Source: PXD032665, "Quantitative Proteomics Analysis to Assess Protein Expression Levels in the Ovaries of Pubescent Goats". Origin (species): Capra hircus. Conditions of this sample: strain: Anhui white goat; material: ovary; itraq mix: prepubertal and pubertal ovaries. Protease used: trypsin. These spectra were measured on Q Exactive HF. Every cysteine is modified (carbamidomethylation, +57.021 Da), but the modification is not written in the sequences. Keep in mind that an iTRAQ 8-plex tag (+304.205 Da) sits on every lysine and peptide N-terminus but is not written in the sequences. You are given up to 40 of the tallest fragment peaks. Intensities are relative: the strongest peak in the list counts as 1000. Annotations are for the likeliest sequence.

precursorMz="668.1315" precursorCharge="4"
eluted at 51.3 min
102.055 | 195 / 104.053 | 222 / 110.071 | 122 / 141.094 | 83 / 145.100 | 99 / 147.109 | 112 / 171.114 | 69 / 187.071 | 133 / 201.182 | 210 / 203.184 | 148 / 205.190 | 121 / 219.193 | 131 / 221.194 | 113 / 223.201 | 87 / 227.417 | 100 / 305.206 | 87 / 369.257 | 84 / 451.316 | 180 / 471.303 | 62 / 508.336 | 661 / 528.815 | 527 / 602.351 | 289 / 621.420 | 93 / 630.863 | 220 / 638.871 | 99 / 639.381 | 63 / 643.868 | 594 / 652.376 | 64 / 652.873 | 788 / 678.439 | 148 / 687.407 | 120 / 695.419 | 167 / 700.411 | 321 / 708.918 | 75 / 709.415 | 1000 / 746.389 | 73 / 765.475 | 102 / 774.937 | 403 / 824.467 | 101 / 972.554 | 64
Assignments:
451.32,y1
508.34,y2
621.42,y3
678.44,y4
765.48,y5
369.26,b1^2
471.30,b3^2
528.82,b4^2
602.35,b5^2
652.87,b6^2
709.42,b7^2
774.94,b8^2
824.47,b9^2
643.87,b6-18^2
700.41,b7-18^2
171.11,internal-VA
187.07,internal-GE
102.06,Imm-E
104.05,Imm-M
Matches:
1) KGFDFTLMVAGESGLGK (confidence 99%)
Mods: only the fixed ones
Formula: C100[13C]21H197N28[15N]3O33S
Calculated mass: 2668.5026 Da
Precursor mass error: -2.1 ppm
Matched intensity: 72%
Bonds covered: 13 of 16
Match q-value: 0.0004
Neutral mass: 2668.497 Da
Residues whose order the peaks leave open: G2-F3, A10-E12